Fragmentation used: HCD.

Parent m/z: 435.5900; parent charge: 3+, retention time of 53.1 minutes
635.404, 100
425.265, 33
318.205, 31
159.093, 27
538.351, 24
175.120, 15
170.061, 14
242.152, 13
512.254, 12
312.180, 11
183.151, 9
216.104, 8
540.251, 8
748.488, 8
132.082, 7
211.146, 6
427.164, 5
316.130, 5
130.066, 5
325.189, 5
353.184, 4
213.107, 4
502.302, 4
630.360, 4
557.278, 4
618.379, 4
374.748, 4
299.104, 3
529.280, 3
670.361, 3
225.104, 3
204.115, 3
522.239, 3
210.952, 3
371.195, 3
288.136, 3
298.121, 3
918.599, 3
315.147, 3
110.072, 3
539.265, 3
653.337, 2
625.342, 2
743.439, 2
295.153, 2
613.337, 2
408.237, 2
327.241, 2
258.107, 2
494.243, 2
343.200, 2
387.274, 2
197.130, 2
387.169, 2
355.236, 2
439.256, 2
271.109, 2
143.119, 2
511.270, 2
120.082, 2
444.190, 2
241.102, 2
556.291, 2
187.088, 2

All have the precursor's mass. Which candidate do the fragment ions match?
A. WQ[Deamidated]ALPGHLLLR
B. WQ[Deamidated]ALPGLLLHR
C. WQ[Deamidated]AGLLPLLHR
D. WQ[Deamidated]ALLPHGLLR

C
b and y ions with a match: 4 for A, 7 for B, 14 for C and 5 for D.

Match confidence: near certain, 99%
Matched peaks:
110.072	H immonium
159.093	W immonium
175.120	y1
183.151	int(LP-CO)
211.146	int(LP)
242.152	int(AGL)
288.136	a2
295.153	y2-NH3
298.121	b2-H2O
299.104	b2-NH3
312.180	y2
316.130	b2
318.205	y5++
355.236	int(AGLL)
371.195	int(Q[Deamidated]AGL)
374.748	y6++
387.169	b3
408.237	y3-NH3
425.265	y3
427.164	b4-NH3
444.190	b4
529.280	a5
538.351	y4
539.265	b5-H2O
540.251	b5-NH3
557.278	b5
618.379	y5-NH3
635.404	y5
653.337	b6-NH3
670.361	b6
748.488	y6
918.599	y8